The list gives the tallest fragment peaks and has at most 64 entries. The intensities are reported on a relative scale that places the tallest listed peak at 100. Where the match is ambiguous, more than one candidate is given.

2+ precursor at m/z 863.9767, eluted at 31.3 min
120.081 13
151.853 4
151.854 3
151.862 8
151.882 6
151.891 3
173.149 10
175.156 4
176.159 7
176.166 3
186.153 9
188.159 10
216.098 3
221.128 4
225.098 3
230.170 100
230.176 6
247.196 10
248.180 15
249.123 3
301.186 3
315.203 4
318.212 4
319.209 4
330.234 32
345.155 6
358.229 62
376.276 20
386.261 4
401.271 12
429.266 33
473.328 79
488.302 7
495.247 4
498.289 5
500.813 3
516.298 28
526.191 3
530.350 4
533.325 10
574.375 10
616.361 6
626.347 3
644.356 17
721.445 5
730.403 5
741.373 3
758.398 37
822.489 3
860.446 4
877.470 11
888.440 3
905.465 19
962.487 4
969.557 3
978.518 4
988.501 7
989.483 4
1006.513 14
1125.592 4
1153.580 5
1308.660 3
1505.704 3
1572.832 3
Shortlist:
  [TMT6plex]-QASQNFTFTPK[TMT6plex] | 99%
Calculated mass: 1725.9456 Da | Error: -3.9 ppm | Cleavages seen: 10 of 10 | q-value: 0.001 | Residues the ladder does not order: none
Fragment matches:
mz,ion
120.081,imm F
216.098,int(SQ)
221.128,int(FT-CO)
230.170,tag ion
249.123,int(FT)
330.234,a1
358.229,b1
376.276,y1
401.271,a2
429.266,b2
473.328,y2
488.302,a3
498.289,b3-H2O
516.298,b3
574.375,y3
616.361,a4
626.347,b4-H2O
644.356,b4
721.445,y4
730.403,a5
741.373,b5-NH3
758.398,b5
822.489,y5
877.470,a6
888.440,b6-NH3
905.465,b6
969.557,y6
978.518,a7
988.501,b7-H2O
989.483,b7-NH3
1006.513,b7
1125.592,a8
1153.580,b8

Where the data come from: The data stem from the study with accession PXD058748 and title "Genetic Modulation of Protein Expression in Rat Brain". The biological material was derived from Rattus norvegicus. The sample: material: whole brain. Protease: trypsin. Measured on Orbitrap Fusion (HCD).